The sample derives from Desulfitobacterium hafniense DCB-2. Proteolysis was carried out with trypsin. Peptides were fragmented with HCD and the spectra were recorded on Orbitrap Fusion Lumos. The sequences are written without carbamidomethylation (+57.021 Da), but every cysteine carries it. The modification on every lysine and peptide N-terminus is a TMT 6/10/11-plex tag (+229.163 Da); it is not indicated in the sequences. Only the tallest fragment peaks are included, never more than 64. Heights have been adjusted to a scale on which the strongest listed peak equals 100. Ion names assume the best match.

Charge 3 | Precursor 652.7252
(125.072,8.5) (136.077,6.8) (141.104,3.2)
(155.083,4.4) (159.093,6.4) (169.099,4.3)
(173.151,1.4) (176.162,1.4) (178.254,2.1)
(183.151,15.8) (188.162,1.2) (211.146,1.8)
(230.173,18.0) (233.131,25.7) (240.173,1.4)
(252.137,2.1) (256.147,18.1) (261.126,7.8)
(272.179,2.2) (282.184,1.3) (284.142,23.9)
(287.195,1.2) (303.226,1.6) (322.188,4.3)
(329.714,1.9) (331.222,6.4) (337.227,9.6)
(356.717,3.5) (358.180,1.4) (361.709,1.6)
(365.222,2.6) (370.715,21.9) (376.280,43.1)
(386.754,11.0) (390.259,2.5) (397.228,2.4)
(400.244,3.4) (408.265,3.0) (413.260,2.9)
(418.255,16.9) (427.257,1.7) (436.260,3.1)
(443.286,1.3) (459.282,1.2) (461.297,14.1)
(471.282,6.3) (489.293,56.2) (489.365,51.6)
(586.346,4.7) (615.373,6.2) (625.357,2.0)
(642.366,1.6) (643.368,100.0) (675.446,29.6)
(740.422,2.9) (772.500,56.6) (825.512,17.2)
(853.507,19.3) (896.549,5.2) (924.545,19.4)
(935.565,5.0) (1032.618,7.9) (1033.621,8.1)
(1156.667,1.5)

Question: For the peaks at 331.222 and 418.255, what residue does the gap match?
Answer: gap=87.033; residue=serine (S); residue mass=87.032

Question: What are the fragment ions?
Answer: 136.08 [immonium Y], 141.10 [internal AP-CO], 155.08 [internal PG], 159.09 [immonium W], 169.10 [internal AP], 183.15 [internal PI-CO], 211.15 [internal PI], 230.17 [intact tag], 233.13 [internal PY-CO], 252.14 [internal PGP], 256.15 [internal PW-CO], 261.13 [internal PY], 282.18 [internal PIA], 284.14 [internal PW], 303.23 [a1], 329.71 [y3-NH3++], 331.22 [b1], 358.18 [internal PYP], 365.22 [internal PGPI], 376.28 [y1], 386.75 [y4++], 390.26 [a2], 397.23 [internal PWI], 400.24 [b2-H2O], 418.26 [b2], 436.26 [internal PGPIA], 461.30 [a3], 471.28 [b3-H2O], 489.29 [b3], 489.37 [y2], 586.35 [b4], 615.37 [a5], 625.36 [b5-H2O], 643.37 [b5], 675.45 [y3], 740.42 [b6], 772.50 [y4], 825.51 [a7], 853.51 [b7], 896.55 [a8], 924.55 [b8], 935.57 [y5], 1032.62 [y6], 1033.62 [y6 iso1]

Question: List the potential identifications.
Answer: TSAPGPIAPYPWIK 0.99

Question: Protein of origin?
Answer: Glycoside hydrolase family 18 (Dhaf_4489, B8FWJ2), residues 538 to 551.